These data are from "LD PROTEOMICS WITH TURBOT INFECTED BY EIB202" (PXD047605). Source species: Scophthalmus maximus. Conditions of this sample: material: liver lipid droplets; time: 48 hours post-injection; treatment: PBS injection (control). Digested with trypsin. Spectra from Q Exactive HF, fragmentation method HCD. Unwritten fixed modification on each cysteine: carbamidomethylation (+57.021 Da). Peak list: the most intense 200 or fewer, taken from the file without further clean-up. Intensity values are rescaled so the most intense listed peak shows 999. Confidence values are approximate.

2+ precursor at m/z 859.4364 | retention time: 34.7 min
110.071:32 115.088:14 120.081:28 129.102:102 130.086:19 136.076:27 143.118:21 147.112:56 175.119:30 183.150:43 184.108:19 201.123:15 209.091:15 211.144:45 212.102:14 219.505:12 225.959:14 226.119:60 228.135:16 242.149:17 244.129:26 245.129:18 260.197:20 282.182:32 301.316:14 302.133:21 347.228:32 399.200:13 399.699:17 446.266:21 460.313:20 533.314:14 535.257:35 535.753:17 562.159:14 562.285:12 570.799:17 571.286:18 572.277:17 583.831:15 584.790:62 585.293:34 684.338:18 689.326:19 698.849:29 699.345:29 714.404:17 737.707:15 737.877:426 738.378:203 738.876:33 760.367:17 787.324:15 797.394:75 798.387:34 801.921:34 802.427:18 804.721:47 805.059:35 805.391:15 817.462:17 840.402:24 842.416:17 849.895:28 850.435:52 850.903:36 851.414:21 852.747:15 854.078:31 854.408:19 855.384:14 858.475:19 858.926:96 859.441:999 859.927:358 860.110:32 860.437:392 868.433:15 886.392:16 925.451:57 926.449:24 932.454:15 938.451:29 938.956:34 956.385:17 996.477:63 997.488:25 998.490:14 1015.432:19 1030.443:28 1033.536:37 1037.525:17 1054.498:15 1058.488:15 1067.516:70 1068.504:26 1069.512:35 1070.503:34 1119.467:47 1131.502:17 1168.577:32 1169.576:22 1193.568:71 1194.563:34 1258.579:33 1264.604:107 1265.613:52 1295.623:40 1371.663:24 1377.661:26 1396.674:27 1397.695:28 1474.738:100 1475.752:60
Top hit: DKPLACDTEVEISIK
ID confidence: 99%
Molecular formula: C73H124N18O27S | Calculated monoisotopic mass: 1716.8604 Da | Mass error: -1.3 ppm | Explained intensity: 29% | Bonds covered: 11 of 14 | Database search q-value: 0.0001 | Measured neutral mass: 1716.858 Da | Residues whose order the peaks leave open: P3-L4, D7-T8, V10-E11
Assignments: 147.112 y1, 260.197 y2, 347.228 y3, 460.313 y4, 817.462 y7, 1033.536 y9, 1193.568 y10, 1264.604 y11, 1474.738 y13, 737.877 y13²⁺, 801.921 y14²⁺, 244.129 b2, 1030.443 b9, 129.102 y1-H2O, 130.086 y1-NH3, 226.119 b2-H2O, 850.435 prec-H2O²⁺, 282.182 internal PLA, 738.378 y13²⁺ isotope, 738.876 y13²⁺ 2nd isotope, 802.427 y14²⁺ isotope, 1194.563 y10 isotope, 1265.613 y11 isotope, 1475.752 y13 isotope